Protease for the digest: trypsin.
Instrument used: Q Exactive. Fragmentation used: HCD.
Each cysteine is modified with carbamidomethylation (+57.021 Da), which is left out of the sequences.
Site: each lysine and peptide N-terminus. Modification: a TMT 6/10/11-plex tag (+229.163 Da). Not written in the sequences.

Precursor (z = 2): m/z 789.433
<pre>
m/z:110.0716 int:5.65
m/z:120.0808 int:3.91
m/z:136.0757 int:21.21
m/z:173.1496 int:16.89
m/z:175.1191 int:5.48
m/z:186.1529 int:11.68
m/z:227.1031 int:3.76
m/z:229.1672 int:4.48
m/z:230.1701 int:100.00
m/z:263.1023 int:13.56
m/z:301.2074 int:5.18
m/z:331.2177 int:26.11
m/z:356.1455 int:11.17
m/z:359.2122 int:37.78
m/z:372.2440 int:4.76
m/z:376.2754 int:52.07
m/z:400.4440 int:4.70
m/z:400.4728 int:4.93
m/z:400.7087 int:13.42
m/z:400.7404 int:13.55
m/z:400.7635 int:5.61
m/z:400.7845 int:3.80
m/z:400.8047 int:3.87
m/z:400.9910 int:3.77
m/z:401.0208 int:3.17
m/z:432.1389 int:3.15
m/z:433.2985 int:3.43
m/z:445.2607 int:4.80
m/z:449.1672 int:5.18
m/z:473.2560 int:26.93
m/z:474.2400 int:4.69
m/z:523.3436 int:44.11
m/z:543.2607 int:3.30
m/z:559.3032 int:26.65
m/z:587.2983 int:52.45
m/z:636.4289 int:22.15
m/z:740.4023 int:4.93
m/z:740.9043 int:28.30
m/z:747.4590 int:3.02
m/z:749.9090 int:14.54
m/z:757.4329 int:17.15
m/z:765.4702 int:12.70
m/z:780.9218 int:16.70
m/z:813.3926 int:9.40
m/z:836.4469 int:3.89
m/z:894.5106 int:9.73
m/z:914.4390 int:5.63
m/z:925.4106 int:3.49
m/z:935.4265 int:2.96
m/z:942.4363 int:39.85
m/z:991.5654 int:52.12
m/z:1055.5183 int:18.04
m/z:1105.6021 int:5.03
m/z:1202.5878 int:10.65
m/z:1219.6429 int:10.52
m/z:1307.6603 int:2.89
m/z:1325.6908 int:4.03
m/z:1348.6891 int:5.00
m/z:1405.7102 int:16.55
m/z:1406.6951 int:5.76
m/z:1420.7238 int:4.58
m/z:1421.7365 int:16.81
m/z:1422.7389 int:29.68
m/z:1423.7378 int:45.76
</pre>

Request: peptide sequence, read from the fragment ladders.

Given a precursor m/z of 789.433 and a charge of 2+, the neutral mass equals 1576.851 Da.

The y ions, taken from the C-terminus, build up from water plus a proton (19.018):
y1 376.2754: +357.2576 = K(+229.16)
y2 523.3436: +147.0682 = F
y3 636.4289: +113.0853 = L/I
y4 765.4702: +129.0413 = E
y5 894.5106: +129.0404 = E
y6 991.5654: +97.0548 = P
y7 1105.6021: +114.0367 = N
y8 1219.6429: +114.0408 = N
The last y ion falls 358.22 short of MH+, which corresponds to E with the terminal +229.16

Here is the b series, read from the N-terminus and starting from a proton (1.007):
b1 359.2122: +358.2049 = E with the terminal +229.16
b2 473.2560: +114.0438 = N
b3 587.2983: +114.0423 = N
b5 813.3926: +226.0943 = tentatively E + P, order unknown
b6 942.4363: +129.0437 = E
b7 1055.5183: +113.0820 = L/I
b8 1202.5878: +147.0695 = F
Final b -> MH+ less water: 357.26 = K(+229.16)

Match: ENNPEEIFK, calculated mass 1576.850 Da. Note that the steps do not separate L from I.

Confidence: near certain, 99%
Peak identities: 376.2754: y1 | 523.3436: y2 | 636.4289: y3 | 765.4702: y4 | 894.5106: y5 | 991.5654: y6 | 1105.6021: y7 | 1219.6429: y8 | 359.2122: b1 | 473.2560: b2 | 587.2983: b3 | 813.3926: b5 | 942.4363: b6 | 1055.5183: b7 | 1202.5878: b8 | 747.4590: y4-H2O | 925.4106: b6-NH3 | 331.2177: a1 | 445.2607: a2 | 559.3032: a3 | 914.4390: a6 | 780.9218: p-NH3^2+ | 227.1031: int PE | 356.1455: int PEE | 120.0808: imm F | 230.1701: whole tag